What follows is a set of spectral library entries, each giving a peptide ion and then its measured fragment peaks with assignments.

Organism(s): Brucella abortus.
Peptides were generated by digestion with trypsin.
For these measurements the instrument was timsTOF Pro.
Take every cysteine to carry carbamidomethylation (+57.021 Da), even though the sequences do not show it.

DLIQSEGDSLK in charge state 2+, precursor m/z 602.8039
192.131	9	?
228.135	7	?
229.105	8	?
239.114	8	?
260.087	10	internal GDS
304.644	9	?
311.213	7	?
331.167	10	?
342.204	10	b3
347.228	14	y3
357.179	8	?
361.186	8	?
369.138	7	?
369.698	21	?
372.120	8	?
383.102	8	?
383.224	12	?
396.192	10	?
402.246	12	?
423.205	25	y8-18^2
425.715	13	?
434.219	11	?
435.220	15	?
440.225	8	?
453.161	9	?
456.230	11	?
460.225	11	?
468.207	10	?
473.283	29	?
476.207	8	?
479.163	7	?
489.731	8	?
490.232	8	?
490.266	9	?
500.757	8	?
535.742	9	?
545.229	9	?
545.292	7	y10^2
550.767	7	?
553.260	8	?
563.266	17	?
573.298	9	?
580.271	34	?
580.776	45	?
587.283	7	?
593.296	9	?
648.325	23	y6
687.268	11	?
717.337	11	y7-18
719.388	16	?
735.354	98	y7
759.421	13	?
827.435	14	?
836.403	9	?
845.386	85	y8-18
863.412	100	y8
873.457	9	?
891.437	10	?
941.464	7	?
960.455	33	?
976.494	62	y9
978.472	27	?
1105.557	15	?
1141.527	24	?
ID confidence: 99%

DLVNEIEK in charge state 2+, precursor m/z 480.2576
197.088	3	?
201.124	7	a2
229.122	5	b2
244.090	8	?
258.147	3	y2-18
263.139	3	?
293.154	3	?
315.803	2	?
320.894	3	?
326.135	2	?
326.801	3	?
337.520	1	?
339.163	2	?
343.164	3	internal VNE
354.202	2	?
354.682	5	?
369.799	11	?
385.181	5	?
389.235	2	y3
391.237	3	?
410.243	2	?
411.232	5	?
429.254	4	?
444.806	2	?
445.795	45	?
453.235	3	?
454.189	1	?
456.250	2	?
468.214	2	?
486.223	10	internal NEIE
511.229	2	?
518.287	4	y4
520.292	2	?
529.267	2	?
538.271	3	?
539.303	3	?
541.272	3	?
545.303	1	?
567.282	4	?
582.270	2	?
585.281	1	?
593.280	2	?
598.274	2	?
615.308	2	y5-17
616.293	4	?
632.307	1	?
632.326	51	y5
635.373	2	?
643.293	4	?
644.298	5	?
683.321	1	?
701.321	2	?
714.365	5	y6-17
730.328	2	?
731.394	100	y6
731.433	2	?
733.370	2	?
733.426	3	?
741.372	2	?
825.408	1	?
840.494	2	?
854.471	1	?
ID confidence: 98%

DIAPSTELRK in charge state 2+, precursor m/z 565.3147
201.124	4	a2
202.122	2	?
229.117	4	b2
232.104	1	?
254.147	2	?
288.203	1	?
300.147	2	?
300.157	3	b3
347.135	2	?
373.998	1	?
387.189	1	?
391.723	2	?
391.779	2	?
392.225	2	?
399.268	1	y3-17
402.182	1	?
405.692	2	?
417.298	2	?
417.311	1	?
430.252	2	?
443.251	2	?
492.256	2	?
500.757	1	?
501.732	2	?
508.307	2	?
512.742	1	?
513.294	1	?
545.262	2	?
545.344	8	y4
548.298	1	?
550.273	1	?
557.316	1	?
588.334	1	?
605.333	1	?
609.294	2	?
644.398	2	?
646.394	12	y5
685.401	2	?
688.335	1	?
701.388	1	?
703.397	2	?
715.413	2	y6-18
733.425	9	y6
734.404	1	?
735.533	1	?
772.447	1	?
774.417	3	?
782.463	1	?
783.442	3	?
794.452	9	?
812.456	2	y7-18
813.427	1	?
830.475	100	y7
830.511	1	?
831.469	12	?
873.433	1	?
901.516	44	y8
902.480	3	?
1019.505	2	?
1129.626	48	precursor
ID confidence: 99%

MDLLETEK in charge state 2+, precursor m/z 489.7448
219.078	8	a2
235.127	13	?
243.154	10	?
283.224	8	?
288.202	14	?
296.190	8	?
300.133	13	?
308.172	9	?
312.180	9	?
326.198	7	?
343.173	8	?
344.183	6	internal LET
356.225	7	?
360.199	11	?
361.201	17	?
367.212	9	?
377.203	35	y3
382.705	12	?
391.219	6	?
393.254	7	?
399.237	7	?
405.156	8	?
409.192	7	?
413.802	8	?
417.175	6	?
424.171	6	?
428.218	8	?
432.218	9	?
433.757	8	?
434.179	8	?
448.216	7	?
461.274	7	?
467.248	8	?
474.248	40	?
475.164	7	?
475.192	7	?
484.248	6	?
492.275	9	?
506.245	38	y4
547.316	7	?
565.270	6	?
587.290	8	?
587.310	11	?
587.328	100	?
587.352	8	?
601.311	6	?
602.326	61	?
619.341	8	?
621.337	7	?
638.302	7	?
650.282	11	?
657.333	7	?
664.335	7	?
700.410	45	?
703.410	13	?
715.406	24	?
716.425	31	?
730.354	7	?
732.413	65	y6
751.342	28	?
760.413	7	?
764.374	6	?
824.471	6	?
847.443	76	y7
ID confidence: 99%